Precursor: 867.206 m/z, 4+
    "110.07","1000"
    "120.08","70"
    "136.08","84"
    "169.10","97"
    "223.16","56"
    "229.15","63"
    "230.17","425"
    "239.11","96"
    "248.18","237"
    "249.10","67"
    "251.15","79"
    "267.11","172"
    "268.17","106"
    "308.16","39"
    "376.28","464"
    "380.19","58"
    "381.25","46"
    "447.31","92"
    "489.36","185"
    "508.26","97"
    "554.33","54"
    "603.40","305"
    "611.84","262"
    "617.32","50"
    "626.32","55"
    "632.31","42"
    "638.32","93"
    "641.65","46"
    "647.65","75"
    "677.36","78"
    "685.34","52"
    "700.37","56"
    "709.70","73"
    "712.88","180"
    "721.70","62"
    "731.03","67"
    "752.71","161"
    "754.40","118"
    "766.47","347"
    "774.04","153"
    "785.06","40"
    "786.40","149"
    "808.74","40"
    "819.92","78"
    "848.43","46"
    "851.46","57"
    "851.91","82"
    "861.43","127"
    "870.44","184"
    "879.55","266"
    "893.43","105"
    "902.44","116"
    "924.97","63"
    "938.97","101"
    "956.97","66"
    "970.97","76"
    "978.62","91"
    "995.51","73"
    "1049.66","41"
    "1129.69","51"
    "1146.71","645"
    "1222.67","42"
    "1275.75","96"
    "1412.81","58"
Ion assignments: {"y1 +K(+229.16)": 376.28, "y2 +L": 489.36, "y3 +N": 603.40, "y4 +Y": 766.47, "y5 +L": 879.55, "y7 +AV": 1049.66, "y8 +P": 1146.71, "y9 +E": 1275.75, "y10 +H": 1412.81, "b2 +(+229.16)-YD": 508.26, "b5(2+) +K(+229.16)IE": 554.33, "b6 +D": 1222.67, "b6(2+)": 611.84, "b7(2+) +M": 677.36, "b8(2+) +A": 712.88, "b9(2+) +M(+15.99)": 786.40, "b10(2+) +M": 851.91, "b11(2+) +T": 902.44, "b12(2+) +H": 970.97, "b12(3+)": 647.65, "b13(3+) +L": 685.34, "b14(3+) +H": 731.03, "b15(3+) +E": 774.04, "y8-17": 1129.69, "b11-18(2+)": 893.43, "internal PA": 169.10, "internal HL-28": 223.16, "internal TH": 239.11, "internal HE-18": 249.10, "internal HL": 251.15, "internal HE": 267.11, "internal PAV": 268.17, "internal LHE": 380.19, "internal PAVL": 381.25, "imm(H)": 110.07, "imm(Y)": 136.08, "whole tag": 230.17}
Proposed sequence: (+229.16)-YDK(+229.16)IEDMAM(+15.99)MTHLHEPAVLYNLK(+229.16) (confidence 85%); (+229.16)-YDK(+229.16)IEDMAMM(+15.99)THLHEPAVLYNLK(+229.16) (confidence 10%)
These differ only in where the modification sits.
PTMs: a TMT 6/10/11-plex tag on the N-terminus, a TMT 6/10/11-plex tag on K3, oxidation on M9 and a TMT 6/10/11-plex tag on K23
Elemental formula: C147[13C]12H252N33[15N]3O43S3
Matched intensity: 74%
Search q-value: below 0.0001
Observed mass: 3464.795 Da
Order taken from the database: Y1-D2, K3-E5, A17-V18

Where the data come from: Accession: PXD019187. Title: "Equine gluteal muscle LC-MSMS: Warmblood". The biological material was derived from Equus caballus. Conditions of this sample: strain: Warmblood; material: gluteus medius muscle; mixed groups: myofibrillar myopathy and control horses in one TMT10 set; extract: RIPA buffer protein extract, tryptic peptides. Proteolysis was carried out with trypsin. Run on Q Exactive HF.